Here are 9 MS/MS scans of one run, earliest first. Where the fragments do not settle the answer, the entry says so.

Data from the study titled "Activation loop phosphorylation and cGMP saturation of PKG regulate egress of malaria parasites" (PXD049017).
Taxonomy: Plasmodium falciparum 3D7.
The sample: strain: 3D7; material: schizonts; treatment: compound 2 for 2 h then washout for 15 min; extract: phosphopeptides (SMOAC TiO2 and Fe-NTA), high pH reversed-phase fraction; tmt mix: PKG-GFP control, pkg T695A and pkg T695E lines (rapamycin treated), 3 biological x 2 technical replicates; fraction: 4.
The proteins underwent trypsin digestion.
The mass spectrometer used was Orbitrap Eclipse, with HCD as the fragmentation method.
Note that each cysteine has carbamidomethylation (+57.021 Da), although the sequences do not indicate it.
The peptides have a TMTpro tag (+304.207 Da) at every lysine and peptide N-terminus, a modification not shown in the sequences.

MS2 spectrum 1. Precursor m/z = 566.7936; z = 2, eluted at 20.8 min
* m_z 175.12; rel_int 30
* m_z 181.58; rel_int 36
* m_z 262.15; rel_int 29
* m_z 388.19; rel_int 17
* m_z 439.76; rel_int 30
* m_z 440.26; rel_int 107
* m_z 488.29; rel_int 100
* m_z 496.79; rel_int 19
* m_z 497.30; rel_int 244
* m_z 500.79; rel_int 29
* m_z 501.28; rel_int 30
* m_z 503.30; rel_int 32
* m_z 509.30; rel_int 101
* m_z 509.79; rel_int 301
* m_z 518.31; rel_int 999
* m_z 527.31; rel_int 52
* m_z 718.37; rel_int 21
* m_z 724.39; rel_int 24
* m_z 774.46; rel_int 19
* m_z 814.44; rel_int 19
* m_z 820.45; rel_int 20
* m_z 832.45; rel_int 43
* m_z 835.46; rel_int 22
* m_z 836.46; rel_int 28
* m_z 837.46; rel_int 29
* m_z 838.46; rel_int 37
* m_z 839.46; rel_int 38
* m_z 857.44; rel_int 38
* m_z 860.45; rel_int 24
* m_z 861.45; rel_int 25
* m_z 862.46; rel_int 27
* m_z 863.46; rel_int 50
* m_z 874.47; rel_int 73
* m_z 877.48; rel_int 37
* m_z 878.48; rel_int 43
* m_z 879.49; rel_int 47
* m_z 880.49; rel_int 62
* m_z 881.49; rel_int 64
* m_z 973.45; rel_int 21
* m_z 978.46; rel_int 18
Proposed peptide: VSRGS[Phospho]SR
P(correct): 65%
Close rivals: VS[Phospho]RGSSR [20%]
The peaks do not settle the modification site.
Observed mass: 1131.573 Da
Fragment ions, assuming the first:
m/z 175.12: y1
m/z 262.15: y2
m/z 388.19: y4-H3PO4

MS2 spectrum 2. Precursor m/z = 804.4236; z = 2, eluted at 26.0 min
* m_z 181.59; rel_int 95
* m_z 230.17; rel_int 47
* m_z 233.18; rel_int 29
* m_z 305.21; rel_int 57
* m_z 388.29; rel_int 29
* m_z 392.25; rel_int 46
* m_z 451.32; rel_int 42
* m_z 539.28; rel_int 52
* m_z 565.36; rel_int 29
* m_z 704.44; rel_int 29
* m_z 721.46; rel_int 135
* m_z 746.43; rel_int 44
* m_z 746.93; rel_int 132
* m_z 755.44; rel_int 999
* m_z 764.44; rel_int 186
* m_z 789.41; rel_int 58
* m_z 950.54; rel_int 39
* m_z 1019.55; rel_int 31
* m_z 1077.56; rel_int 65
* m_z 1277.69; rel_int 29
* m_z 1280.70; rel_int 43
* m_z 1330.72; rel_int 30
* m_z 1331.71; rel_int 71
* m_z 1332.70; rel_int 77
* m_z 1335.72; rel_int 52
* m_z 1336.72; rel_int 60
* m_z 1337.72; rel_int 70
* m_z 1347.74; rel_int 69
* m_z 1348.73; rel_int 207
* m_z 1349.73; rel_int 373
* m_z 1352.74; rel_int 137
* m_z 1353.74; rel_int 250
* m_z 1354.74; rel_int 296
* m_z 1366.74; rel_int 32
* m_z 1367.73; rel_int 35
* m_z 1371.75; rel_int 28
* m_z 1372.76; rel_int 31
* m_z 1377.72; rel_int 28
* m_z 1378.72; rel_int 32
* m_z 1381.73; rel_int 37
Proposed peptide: SVS[Phospho]NDRNK
P(correct): 98%
Chemical formula: C51[13C]14H113N16[15N]4O24P; Observed mass: 1606.833 Da
Fragment ions:
m/z 305.21: tag ion
m/z 392.25: b1
m/z 451.32: y1
m/z 565.36: y2
m/z 704.44: y3-NH3
m/z 721.46: y3
m/z 755.44: precursor-H3PO4^2
m/z 789.41: b5-H3PO4
m/z 950.54: y5
m/z 1019.55: y6-H3PO4

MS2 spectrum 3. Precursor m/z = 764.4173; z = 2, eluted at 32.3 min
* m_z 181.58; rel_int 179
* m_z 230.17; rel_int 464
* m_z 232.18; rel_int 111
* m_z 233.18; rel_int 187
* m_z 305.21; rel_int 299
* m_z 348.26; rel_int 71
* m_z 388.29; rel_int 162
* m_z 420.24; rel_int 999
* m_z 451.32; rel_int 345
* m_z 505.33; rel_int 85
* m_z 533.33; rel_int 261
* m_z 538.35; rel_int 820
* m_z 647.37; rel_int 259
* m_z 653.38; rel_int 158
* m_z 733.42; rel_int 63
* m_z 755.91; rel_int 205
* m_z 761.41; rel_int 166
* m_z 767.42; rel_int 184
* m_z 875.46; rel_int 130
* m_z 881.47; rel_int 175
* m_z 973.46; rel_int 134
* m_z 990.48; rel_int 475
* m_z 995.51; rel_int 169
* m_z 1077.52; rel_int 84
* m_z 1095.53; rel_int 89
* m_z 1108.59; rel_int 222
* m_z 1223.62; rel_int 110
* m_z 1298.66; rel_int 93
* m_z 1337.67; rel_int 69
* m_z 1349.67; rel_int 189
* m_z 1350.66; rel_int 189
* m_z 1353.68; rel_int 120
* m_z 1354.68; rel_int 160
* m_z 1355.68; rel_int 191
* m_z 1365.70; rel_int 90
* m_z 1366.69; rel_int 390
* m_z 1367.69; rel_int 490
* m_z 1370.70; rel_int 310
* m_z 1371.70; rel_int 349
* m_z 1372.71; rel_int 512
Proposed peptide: DLNNNDSK
P(correct): 99%
Chemical formula: C51[13C]14H108N14[15N]4O23; Observed mass: 1526.820 Da
Fragment ions:
m/z 305.21: tag ion
m/z 420.24: b1
m/z 451.32: y1
m/z 505.33: a2
m/z 533.33: b2
m/z 538.35: y2
m/z 647.37: b3
m/z 653.38: y3
m/z 733.42: a4
m/z 755.91: precursor-NH3^2
m/z 761.41: b4
m/z 767.42: y4
m/z 875.46: b5
m/z 881.47: y5
m/z 973.46: b6-NH3
m/z 990.48: b6
m/z 995.51: y6
m/z 1077.52: b7
m/z 1108.59: y7

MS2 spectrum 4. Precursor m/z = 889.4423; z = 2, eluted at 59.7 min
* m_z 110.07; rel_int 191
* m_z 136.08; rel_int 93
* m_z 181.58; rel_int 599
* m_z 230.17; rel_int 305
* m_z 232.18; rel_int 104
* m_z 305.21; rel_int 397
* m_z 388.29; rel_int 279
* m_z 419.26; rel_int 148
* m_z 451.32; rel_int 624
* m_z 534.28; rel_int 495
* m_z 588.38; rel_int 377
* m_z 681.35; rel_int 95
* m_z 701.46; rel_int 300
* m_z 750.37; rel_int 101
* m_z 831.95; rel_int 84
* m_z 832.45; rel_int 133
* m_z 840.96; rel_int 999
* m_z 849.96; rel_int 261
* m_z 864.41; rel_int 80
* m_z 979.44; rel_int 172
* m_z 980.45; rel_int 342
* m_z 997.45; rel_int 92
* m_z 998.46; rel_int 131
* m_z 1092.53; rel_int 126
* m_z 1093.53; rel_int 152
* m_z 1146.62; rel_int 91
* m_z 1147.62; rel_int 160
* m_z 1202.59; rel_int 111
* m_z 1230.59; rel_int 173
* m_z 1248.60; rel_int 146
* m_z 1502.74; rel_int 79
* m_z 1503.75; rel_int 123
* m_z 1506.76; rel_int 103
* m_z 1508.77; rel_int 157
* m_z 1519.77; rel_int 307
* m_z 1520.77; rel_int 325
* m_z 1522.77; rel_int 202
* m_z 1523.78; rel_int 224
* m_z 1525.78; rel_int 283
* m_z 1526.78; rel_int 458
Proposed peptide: NDFS[Phospho]NDLHK
P(correct): 99%
Chemical formula: C62[13C]14H119N16[15N]4O26P; Observed mass: 1776.870 Da
Fragment ions:
m/z 110.07: Imm-H
m/z 305.21: tag ion
m/z 419.26: b1
m/z 451.32: y1
m/z 534.28: b2
m/z 588.38: y2
m/z 681.35: b3
m/z 701.46: y3
m/z 750.37: b4-H3PO4
m/z 864.41: b5-H3PO4
m/z 979.44: b6-H3PO4
m/z 1092.53: b7-H3PO4
m/z 1093.53: b7-H3PO4 13C
m/z 1146.62: y7-H3PO4

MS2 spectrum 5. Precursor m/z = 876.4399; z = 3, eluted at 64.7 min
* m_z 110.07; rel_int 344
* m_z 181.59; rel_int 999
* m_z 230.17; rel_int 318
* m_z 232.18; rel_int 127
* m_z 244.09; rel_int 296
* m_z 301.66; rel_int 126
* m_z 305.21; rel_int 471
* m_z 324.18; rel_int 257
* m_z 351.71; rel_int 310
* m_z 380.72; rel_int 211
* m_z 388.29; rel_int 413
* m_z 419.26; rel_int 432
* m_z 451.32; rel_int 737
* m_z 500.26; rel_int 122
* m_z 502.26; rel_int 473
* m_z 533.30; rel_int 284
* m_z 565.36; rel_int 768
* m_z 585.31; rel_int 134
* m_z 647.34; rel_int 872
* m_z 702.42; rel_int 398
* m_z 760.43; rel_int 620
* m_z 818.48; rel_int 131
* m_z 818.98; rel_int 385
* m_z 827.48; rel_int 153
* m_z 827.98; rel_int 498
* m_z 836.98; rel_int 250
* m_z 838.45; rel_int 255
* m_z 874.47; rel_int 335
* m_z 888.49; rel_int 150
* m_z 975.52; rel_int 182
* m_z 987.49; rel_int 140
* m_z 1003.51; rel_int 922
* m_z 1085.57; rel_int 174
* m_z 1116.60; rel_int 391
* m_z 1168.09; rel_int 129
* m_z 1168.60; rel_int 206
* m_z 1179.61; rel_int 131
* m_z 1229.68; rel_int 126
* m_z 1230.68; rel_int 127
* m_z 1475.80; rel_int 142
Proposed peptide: NNNINEIINTS[Phospho]QGEHNK
P(correct): 90%
Close rivals: NNNINEIINT[Phospho]SQGEHNK [5%]
The peaks do not settle the modification site.
Chemical formula: C94[13C]14H178N29[15N]4O40P; Observed mass: 2626.298 Da
Fragment ions, assuming the first:
m/z 110.07: Imm-H
m/z 244.09: int(NE)
m/z 305.21: tag ion
m/z 351.71: y3^2
m/z 419.26: b1
m/z 451.32: y1
m/z 500.26: y6-NH3^2
m/z 533.30: b2
m/z 565.36: y2
m/z 647.34: b3
m/z 702.42: y3
m/z 760.43: b4
m/z 874.47: b5
m/z 888.49: y5
m/z 975.52: a6
m/z 1003.51: b6
m/z 1085.57: y7-H3PO4
m/z 1116.60: b7
m/z 1229.68: b8
m/z 1230.68: b8 13C

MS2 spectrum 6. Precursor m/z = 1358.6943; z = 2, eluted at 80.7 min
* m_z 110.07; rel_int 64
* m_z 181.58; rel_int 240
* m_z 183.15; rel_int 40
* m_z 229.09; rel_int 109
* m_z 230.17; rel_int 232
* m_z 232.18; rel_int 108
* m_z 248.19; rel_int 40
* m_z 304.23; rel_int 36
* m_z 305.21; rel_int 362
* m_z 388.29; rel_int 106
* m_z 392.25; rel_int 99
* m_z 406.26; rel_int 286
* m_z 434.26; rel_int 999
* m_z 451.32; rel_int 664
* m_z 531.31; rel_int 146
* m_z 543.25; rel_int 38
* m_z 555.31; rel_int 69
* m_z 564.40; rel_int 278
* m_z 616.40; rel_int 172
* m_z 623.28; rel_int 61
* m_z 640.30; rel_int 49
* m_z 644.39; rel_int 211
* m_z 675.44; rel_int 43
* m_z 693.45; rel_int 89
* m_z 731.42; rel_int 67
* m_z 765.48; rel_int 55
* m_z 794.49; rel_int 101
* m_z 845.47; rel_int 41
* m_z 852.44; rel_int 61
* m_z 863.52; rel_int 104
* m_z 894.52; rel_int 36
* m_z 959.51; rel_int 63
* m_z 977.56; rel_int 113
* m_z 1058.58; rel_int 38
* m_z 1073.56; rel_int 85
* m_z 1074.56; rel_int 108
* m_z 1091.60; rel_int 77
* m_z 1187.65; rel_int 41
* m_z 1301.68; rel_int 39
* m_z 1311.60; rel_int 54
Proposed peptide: EPISNNNLNNINNS[Phospho]TEIK
P(correct): 95%
Chemical formula: C99[13C]14H189N28[15N]4O42P; Observed mass: 2715.374 Da
Fragment ions:
m/z 229.09: int(NN)
m/z 305.21: tag ion
m/z 406.26: a1
m/z 434.26: b1
m/z 451.32: y1
m/z 531.31: b2
m/z 564.40: y2
m/z 616.40: a3
m/z 640.30: int(PISNNN)
m/z 644.39: b3
m/z 675.44: y3-H2O
m/z 693.45: y3
m/z 731.42: b4
m/z 794.49: y4
m/z 845.47: b5
m/z 863.52: y5-H3PO4
m/z 959.51: b6
m/z 977.56: y6-H3PO4
m/z 1073.56: b7
m/z 1074.56: b7 13C
m/z 1091.60: y7-H3PO4

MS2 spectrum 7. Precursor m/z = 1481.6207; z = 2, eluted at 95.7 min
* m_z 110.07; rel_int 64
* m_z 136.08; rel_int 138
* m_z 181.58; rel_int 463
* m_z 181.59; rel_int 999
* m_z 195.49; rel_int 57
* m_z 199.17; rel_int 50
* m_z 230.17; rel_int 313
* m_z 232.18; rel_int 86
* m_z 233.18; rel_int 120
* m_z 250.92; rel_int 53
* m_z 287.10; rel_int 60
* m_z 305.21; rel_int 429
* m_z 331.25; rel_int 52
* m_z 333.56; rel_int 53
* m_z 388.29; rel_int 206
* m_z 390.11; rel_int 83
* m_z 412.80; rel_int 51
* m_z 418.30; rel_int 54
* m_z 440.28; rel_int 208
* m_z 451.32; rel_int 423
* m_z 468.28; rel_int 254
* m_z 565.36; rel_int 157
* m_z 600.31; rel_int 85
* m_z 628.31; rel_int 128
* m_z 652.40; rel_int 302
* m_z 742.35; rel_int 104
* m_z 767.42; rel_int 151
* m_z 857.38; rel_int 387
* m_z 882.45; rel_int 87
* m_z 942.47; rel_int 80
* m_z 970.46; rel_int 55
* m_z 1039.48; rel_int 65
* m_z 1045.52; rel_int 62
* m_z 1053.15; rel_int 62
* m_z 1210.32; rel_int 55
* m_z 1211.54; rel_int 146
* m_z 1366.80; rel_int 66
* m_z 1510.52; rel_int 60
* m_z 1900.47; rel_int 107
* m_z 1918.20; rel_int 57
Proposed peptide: YCNDLS[Phospho]GDMADYQYDDSNK
P(correct): 98%
Chemical formula: C109[13C]14H183N26[15N]4O48PS2; Observed mass: 2961.227 Da
Fragment ions:
m/z 136.08: Imm-Y
m/z 305.21: tag ion
m/z 390.11: int(CND)
m/z 440.28: a1
m/z 451.32: y1
m/z 468.28: b1
m/z 565.36: y2
m/z 600.31: a2
m/z 628.31: b2
m/z 652.40: y3
m/z 742.35: b3
m/z 767.42: y4
m/z 857.38: b4
m/z 882.45: y5
m/z 942.47: a5
m/z 970.46: b5
m/z 1039.48: b6-H3PO4
m/z 1045.52: y6
m/z 1211.54: b8-H3PO4

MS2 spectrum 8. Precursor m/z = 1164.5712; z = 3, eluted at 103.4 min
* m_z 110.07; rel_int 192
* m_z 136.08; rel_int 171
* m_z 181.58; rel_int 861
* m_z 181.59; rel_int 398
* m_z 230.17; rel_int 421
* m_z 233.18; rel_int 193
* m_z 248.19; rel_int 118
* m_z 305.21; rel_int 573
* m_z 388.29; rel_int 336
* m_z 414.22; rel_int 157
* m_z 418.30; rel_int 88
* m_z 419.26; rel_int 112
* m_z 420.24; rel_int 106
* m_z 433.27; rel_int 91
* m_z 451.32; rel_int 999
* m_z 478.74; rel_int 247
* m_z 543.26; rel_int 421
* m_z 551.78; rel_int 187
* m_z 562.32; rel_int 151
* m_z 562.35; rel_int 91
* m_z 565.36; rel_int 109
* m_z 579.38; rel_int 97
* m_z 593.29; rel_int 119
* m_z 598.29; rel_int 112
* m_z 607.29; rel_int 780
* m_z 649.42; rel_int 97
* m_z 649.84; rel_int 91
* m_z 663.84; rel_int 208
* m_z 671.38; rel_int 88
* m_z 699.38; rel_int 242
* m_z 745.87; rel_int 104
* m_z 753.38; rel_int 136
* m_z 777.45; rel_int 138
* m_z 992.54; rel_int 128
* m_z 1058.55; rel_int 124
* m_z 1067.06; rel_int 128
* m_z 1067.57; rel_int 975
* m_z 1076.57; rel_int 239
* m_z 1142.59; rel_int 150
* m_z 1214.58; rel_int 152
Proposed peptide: QEHQEEQIYLPETFALNNQS[Phospho]EQK
P(correct): 85%
Close rivals: QEHQEEQIY[Phospho]LPETFALNNQSEQK [10%]
The peaks do not settle the modification site.
Chemical formula: C137[13C]14H234N35[15N]4O53P; Observed mass: 3490.692 Da
Fragment ions, assuming the first:
m/z 110.07: Imm-H
m/z 136.08: Imm-Y
m/z 305.21: tag ion
m/z 414.22: b4^2
m/z 433.27: b1
m/z 451.32: y1
m/z 478.74: b5^2
m/z 543.26: b6^2
m/z 562.32: b2
m/z 562.35: y2-NH3
m/z 579.38: y2
m/z 598.29: b7-H2O^2
m/z 607.29: b7^2
m/z 663.84: b8^2
m/z 671.38: a3
m/z 699.38: b3
m/z 777.45: y4-H3PO4

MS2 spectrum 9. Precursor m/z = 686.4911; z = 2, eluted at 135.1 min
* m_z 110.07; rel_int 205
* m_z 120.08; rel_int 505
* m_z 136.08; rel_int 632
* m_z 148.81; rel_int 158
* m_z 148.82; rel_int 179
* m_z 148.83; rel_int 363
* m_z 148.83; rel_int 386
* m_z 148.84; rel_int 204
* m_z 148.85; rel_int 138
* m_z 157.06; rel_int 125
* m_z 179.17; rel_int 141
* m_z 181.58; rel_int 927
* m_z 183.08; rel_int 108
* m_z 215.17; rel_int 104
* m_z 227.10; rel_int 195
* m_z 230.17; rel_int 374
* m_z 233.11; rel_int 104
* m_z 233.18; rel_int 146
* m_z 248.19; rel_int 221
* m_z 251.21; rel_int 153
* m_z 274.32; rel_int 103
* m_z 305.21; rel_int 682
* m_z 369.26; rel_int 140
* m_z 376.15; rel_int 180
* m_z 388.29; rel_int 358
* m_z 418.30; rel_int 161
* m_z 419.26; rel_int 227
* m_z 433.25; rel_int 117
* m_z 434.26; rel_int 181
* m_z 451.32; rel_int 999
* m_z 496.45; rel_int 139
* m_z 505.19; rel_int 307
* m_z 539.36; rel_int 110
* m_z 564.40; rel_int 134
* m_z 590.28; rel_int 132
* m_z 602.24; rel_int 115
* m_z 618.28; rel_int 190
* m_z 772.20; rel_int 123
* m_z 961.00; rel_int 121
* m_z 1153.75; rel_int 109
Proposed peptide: not identified
Observed mass: 1370.968 Da